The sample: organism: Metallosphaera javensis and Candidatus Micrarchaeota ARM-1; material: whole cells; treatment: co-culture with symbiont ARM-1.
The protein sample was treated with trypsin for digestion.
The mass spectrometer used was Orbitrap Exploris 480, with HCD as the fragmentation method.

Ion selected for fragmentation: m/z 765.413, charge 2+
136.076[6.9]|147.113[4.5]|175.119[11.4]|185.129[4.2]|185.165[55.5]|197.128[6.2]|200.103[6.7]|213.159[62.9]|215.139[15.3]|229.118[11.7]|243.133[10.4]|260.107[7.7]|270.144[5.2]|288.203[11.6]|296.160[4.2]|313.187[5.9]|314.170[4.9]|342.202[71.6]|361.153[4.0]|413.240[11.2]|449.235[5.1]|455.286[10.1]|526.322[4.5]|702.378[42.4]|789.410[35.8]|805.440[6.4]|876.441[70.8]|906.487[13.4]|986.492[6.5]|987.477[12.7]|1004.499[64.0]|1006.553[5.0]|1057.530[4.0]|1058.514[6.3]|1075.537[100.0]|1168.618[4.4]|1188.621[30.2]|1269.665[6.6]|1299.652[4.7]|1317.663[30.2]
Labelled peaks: 1075.537: y(10); 342.202: b(3); 876.441: y(8); 1004.499: y(9); 213.159: b(2); 185.165: a(2); 702.378: y(6); 789.410: y(7); 1317.663: y(12); 1188.621: y(11); 215.139: internal-EI-CO; 987.477: y(9)-NH3; 229.118: internal-VE; 288.203: y(2); 175.119: y(1); 413.240: internal-VEIA; 243.133: internal-EI; 455.286: b(4); 200.103: internal-AQ; 986.492: y(9)-H2O; 1058.514: y(10)-NH3; 313.187: internal-IAQ; 314.170: internal-EIA; 1299.652: y(12)-H2O; 526.322: b(5); 296.160: internal-EIA-H2O; 185.129: internal-IA; 1057.530: y(10)-H2O
Candidates, best first:
#1 IVEIAQSSPSTEIR | high
Modifications: none
Molecular formula: C65H112N18O24
Theoretical neutral mass: 1528.8097 Da
Intensity explained: 90%
Cleavages seen: 9 of 13
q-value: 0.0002